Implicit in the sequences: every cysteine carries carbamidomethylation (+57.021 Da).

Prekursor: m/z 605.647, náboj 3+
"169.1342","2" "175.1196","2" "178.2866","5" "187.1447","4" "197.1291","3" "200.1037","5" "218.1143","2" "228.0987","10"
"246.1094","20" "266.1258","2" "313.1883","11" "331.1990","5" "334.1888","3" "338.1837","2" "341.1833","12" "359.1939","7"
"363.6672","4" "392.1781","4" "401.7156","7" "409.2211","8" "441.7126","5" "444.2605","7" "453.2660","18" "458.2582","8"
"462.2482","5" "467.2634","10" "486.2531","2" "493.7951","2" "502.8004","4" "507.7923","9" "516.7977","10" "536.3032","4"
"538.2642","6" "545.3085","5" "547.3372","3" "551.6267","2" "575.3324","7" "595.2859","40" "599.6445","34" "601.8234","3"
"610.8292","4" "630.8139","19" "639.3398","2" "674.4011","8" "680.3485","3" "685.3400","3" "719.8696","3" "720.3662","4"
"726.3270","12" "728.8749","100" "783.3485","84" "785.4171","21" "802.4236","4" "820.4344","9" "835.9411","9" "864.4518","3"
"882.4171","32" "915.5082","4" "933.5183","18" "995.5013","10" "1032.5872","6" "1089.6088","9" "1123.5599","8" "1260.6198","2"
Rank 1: SGTLPVHQIVGMGEAYR
Confidence: 0.99
Mods: none
Calculated mass: 1813.9145 Da
Share of listed intensity explained: 90%
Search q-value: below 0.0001
Protein: Cysteine desulfurase IscS (iscS, P0A6B9)
Residues: 241-257
Organism: Escherichia coli
Assignments:
"169.1342","2"(int PV-CO) "175.1196","2"(y1) "178.2866","5"(?) "187.1447","4"(?) "197.1291","3"(int PV) "200.1037","5"(?) "218.1143","2"(a3) "228.0987","10"(b3-H2O)
"246.1094","20"(b3) "266.1258","2"(int HQ) "313.1883","11"(?) "331.1990","5"(a4) "334.1888","3"(int PVH) "338.1837","2"(y2) "341.1833","12"(b4-H2O) "359.1939","7"(b4)
"363.6672","4"(y6++) "392.1781","4"(y7++) "401.7156","7"(b8-H2O++) "409.2211","8"(y3) "441.7126","5"(y8++) "444.2605","7"(?) "453.2660","18"(?) "458.2582","8"(b9-H2O++)
"462.2482","5"(int PVHQ) "467.2634","10"(b9++) "486.2531","2"(?) "493.7951","2"(?) "502.8004","4"(?) "507.7923","9"(b10-H2O++) "516.7977","10"(b10++) "536.3032","4"(b11-H2O++)
"538.2642","6"(y4) "545.3085","5"(b11++) "547.3372","3"(?) "551.6267","2"(?) "575.3324","7"(int PVHQI) "595.2859","40"(y5) "599.6445","34"(parent-H2O+++) "601.8234","3"(b12-H2O++)
"610.8292","4"(b12++) "630.8139","19"(y11++) "639.3398","2"(b13++) "674.4011","8"(int PVHQIV) "680.3485","3"(y12++) "685.3400","3"(?) "719.8696","3"(y13-H2O++) "720.3662","4"(y13-NH3++)
"726.3270","12"(y6) "728.8749","100"(y13++) "783.3485","84"(y7) "785.4171","21"(y14++) "802.4236","4"(b8-H2O) "820.4344","9"(b8) "835.9411","9"(y15++) "864.4518","3"(y16++)
"882.4171","32"(y8) "915.5082","4"(b9-H2O) "933.5183","18"(b9) "995.5013","10"(y9) "1032.5872","6"(b10) "1089.6088","9"(b11) "1123.5599","8"(y10) "1260.6198","2"(y11)

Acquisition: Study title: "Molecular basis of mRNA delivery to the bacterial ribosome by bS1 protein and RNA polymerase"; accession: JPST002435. The sample was taken from Escherichia coli. Recorded for this sample: fraction: peptide SEC fraction 10. The proteins underwent trypsin digestion. Instrument: Orbitrap Fusion Lumos, HCD.